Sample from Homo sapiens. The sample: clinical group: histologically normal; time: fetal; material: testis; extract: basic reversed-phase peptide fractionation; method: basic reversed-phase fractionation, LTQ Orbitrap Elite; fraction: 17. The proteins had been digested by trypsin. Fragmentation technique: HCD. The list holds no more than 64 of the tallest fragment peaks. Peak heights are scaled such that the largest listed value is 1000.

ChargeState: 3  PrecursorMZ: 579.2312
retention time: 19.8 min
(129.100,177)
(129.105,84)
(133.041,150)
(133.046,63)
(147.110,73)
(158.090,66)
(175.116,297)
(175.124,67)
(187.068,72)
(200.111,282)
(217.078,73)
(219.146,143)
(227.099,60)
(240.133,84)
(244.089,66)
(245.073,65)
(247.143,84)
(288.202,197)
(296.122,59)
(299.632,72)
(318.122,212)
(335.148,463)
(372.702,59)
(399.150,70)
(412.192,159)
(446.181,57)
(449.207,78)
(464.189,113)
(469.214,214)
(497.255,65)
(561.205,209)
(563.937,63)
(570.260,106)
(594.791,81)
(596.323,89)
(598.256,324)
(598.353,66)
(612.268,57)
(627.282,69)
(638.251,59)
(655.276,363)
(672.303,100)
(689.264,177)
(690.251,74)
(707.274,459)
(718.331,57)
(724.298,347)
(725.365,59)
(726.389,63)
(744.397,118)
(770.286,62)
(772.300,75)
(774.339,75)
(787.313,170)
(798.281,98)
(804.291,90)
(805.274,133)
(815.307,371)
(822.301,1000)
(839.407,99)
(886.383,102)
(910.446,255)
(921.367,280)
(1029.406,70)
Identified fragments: 175.116: y1, 335.148: y2, 464.189: y3, 707.274: y5, 822.301: y6, 921.367: y7, 200.111: b1, 412.192: b3, 469.214: b4, 598.256: b5, 299.632: b5++, 655.276: b6, 815.307: b7, 1029.406: b9, 158.090: y1-NH3, 318.122: y2-NH3, 446.181: y3-H2O, 561.205: y4-NH3, 689.264: y5-H2O, 690.251: y5-NH3, 804.291: y6-H2O, 805.274: y6-NH3, 638.251: b6-NH3, 798.281: b7-NH3, 399.150: b7-H2O++, 570.260: a5, 627.282: a6, 787.313: a7, 244.089: internal-EN
Call: [Carbamyl]-RPDGEGC[Carbamidomethyl]VDENEC[Carbamidomethyl]R
Probability correct: 99%
Modifications: carbamylation on the N-terminus, carbamidomethylation on C7 and carbamidomethylation on C13
Theoretical neutral mass: 1734.6686 Da
Protein's organism: Homo sapiens
Neutral mass: 1734.672 Da
Residues whose order the peaks leave open: P2-D3, E10-N11